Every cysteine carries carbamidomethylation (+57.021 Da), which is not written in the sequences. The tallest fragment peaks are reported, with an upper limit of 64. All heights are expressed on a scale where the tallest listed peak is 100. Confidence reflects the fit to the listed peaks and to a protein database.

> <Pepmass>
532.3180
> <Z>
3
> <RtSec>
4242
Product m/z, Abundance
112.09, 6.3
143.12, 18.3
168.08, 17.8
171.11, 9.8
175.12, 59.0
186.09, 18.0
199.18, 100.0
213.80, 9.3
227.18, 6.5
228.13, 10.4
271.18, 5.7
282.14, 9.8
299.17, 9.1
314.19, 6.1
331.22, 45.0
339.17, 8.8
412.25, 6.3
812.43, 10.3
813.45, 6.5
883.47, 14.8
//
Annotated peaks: 175.12 is y1 | 331.22 is y2 | 227.18 is b2 | 412.25 is b4 | 314.19 is y2-NH3 | 812.43 is y7-NH3 | 883.47 is y8-NH3 | 199.18 is a2 | 143.12 is int GL-CO | 171.11 is int GL | 186.09 is int QG | 228.13 is int VQ | 299.17 is int IQG | 112.09 is Imm-R-NH3
Candidate peptides:
* LIQGLGLAGVQVDRR (90%)
Elemental formula: C69H123N23O20 | Intensity explained: 85% | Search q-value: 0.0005 | Order not fixed by the main ion series: Q3-G4, L5-D13

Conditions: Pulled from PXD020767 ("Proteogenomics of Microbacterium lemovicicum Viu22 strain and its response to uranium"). Biological source: Microbacterium sp. LEw-1055. Shotgun proteomics of the bacterium Microbacterium lemovicicum Viu22 exposed to 10 µM uranyl nitrate versus an untreated control, sampled at 30 min, 4 h and 24 h. Proteins were identified against a database derived from the strain's complete genome. Proteins separated by SDS-PAGE, bands sliced and digested with trypsin; peptides analysed by nanoLC-MS/MS on a Q Exactive HF with a 180-min gradient. Sample conditions: strain: Viu22. Protease for the digest: trypsin. Instrument of acquisition: Q Exactive HF.